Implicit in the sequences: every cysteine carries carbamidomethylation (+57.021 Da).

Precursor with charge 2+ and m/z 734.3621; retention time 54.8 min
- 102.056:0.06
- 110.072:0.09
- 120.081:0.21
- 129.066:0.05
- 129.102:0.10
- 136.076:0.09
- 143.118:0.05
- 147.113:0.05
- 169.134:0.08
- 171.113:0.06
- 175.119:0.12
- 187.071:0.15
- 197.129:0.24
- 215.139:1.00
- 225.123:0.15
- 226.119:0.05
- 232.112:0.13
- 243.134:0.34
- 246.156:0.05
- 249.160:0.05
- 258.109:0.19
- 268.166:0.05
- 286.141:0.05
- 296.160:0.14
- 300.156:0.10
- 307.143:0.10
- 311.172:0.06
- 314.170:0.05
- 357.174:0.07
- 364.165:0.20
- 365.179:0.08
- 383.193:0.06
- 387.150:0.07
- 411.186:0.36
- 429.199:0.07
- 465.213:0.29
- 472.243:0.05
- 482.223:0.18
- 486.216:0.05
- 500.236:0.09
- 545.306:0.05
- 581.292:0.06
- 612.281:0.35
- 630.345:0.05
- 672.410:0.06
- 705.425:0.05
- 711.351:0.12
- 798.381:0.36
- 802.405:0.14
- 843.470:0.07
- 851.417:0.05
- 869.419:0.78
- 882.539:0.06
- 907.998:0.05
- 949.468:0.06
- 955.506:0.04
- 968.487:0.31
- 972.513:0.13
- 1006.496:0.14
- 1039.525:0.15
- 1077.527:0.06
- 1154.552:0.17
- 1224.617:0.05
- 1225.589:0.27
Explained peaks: y(1) +K (147.113); y(2) +C (307.143); y(3) +G (364.165); y(4) +T (465.213); y(5) +F (612.281); y(6) +V (711.351); y(7) +S (798.381); y(8) +A (869.419); y(9) +V (968.487); y(10) +A (1039.525); y(11) +D (1154.552); y(12) +A (1225.589); b(2) +EI (243.134); b(3) +A (314.170); b(4) +D (429.199); b(5) +A (500.236); y(1)-H2O (129.102); b(2)-H2O (225.123); b(3)-H2O (296.160); b(4)-H2O (411.186); b(5)-H2O (482.223); b(6)-H2O (581.292); a(1) (102.056); a(2) (215.139); a(5) (472.243); int. AV-CO (143.118); int. AV (171.113); int. AD (187.071); int. ADA (258.109); int. DAV (286.141); int. IAD (300.156); int. ADAV (357.174); immonium F (120.081)
Possible peptides:
- EIADAVASVFTGCK [firm, 99%]
PTMs: only the fixed ones; Chemical formula: C63H102N16O22S; Calculated monoisotopic mass: 1466.7075 Da; Matched intensity: 74%; Protein: Epimerase/dehydratase (FRAAL6256, Q0RCE6); Residues: 244-257; Order not fixed by the main ion series: E1-I2

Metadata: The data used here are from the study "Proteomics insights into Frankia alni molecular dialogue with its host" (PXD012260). Species of origin: Frankia alni ACN14a. Peptides were produced with trypsin as the protease. The instrument in this experiment was Q Exactive.